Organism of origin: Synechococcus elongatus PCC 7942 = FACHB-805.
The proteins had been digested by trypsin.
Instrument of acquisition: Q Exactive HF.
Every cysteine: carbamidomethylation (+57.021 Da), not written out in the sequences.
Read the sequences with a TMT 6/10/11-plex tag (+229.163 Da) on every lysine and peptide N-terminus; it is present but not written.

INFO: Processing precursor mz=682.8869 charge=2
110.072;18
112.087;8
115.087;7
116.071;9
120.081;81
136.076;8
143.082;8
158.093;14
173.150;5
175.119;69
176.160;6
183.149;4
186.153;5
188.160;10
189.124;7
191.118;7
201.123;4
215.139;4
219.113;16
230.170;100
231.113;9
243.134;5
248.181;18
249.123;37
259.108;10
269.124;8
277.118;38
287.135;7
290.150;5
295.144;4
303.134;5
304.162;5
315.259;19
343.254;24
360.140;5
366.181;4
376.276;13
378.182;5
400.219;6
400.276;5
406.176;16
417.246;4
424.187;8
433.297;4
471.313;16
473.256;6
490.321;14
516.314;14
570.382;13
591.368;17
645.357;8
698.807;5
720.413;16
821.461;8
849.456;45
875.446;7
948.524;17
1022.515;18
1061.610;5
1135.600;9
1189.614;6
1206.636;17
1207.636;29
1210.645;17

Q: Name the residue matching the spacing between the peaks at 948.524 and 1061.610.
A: The spacing comes out at 113.086. That corresponds to leucine or isoleucine (L/I), residue mass 113.084.

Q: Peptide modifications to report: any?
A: No, none.

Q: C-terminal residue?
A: The residue is arginine (R).

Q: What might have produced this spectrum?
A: LFTEEVLER [99%]

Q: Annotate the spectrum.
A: 230.170 cleaved tag, 120.081 Imm-F, 175.119 y1, 849.456 b5, 249.123 internal FT, 343.254 b1, 315.259 a1, 1022.515 y8, 948.524 b6, 591.368 b3, 720.413 b4, 490.321 b2, 158.093 y1-NH3, 516.314 y4, 231.113 internal FT-H2O, 645.357 y5, 112.087 Imm-R-NH3, 821.461 a5, 875.446 y7, 287.135 y2-NH3, 400.219 y3-NH3, 243.134 internal LE, 360.140 internal TEE, 1061.610 b7, 304.162 y2, 215.139 internal LE-CO, 417.246 y3

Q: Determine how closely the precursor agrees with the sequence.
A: With a calculated m/z of 682.8848, the error comes to +3.1 ppm.

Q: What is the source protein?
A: Trigger factor (tig, Q935Z3), residues 343 to 351 (not unique: other genes encoding it, 1).

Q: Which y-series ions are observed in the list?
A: y1, y2, y3, y4, y5, y7 and y8.